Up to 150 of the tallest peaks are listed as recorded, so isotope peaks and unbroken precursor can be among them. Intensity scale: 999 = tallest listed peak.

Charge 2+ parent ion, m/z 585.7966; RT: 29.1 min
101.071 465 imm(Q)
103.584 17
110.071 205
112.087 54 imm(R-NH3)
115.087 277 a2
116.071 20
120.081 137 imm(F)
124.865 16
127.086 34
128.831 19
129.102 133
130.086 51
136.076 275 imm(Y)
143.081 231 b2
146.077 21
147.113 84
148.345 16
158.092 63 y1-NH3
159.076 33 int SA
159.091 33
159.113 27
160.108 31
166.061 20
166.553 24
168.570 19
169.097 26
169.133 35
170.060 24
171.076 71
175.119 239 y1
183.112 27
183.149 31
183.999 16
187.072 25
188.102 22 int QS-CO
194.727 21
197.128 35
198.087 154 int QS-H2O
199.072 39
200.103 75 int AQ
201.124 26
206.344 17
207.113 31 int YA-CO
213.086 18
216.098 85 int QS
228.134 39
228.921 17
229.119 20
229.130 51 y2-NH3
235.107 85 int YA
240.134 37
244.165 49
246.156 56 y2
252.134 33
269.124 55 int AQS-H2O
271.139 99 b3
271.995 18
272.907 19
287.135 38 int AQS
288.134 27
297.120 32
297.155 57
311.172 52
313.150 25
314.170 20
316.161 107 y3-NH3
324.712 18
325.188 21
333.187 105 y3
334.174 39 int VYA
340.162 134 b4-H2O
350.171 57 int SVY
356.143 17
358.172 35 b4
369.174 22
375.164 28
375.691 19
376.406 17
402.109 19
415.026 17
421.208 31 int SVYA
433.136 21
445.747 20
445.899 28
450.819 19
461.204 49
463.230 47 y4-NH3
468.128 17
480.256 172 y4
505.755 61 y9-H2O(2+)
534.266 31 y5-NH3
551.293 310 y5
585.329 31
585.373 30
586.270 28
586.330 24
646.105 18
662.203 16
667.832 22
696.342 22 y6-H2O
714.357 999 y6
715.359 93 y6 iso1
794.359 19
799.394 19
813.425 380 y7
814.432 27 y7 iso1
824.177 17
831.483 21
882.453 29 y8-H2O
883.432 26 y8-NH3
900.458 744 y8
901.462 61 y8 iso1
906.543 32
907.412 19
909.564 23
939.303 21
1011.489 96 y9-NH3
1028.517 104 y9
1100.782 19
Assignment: AAQSVYAFSAR 99%
Elemental formula: C52H79N15O16
Calculated mass: 1169.5829 Da
Precursor error: -3.6 ppm
Explained intensity: 73%
Bonds covered: 9 of 10
Protein match: Glutathione peroxidase 1 (GPX1, P07203)
Location: 12-22
Organism: Homo sapiens
Order not shown by the fragments: none

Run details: Material from Homo sapiens was analysed. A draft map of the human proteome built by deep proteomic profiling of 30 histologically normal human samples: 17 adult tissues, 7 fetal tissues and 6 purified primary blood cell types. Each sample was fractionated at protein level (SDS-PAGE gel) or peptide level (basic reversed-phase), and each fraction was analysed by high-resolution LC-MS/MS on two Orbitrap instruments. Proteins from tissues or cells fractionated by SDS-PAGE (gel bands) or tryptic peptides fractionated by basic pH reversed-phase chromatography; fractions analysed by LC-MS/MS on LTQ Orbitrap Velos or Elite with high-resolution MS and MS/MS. Recorded for this sample: clinical group: histologically normal; time: adult; material: kidney; extract: SDS-PAGE gel protein fractionation; method: gel fractionation, LTQ Orbitrap Velos; fraction: 07. Fragmentation mode: HCD.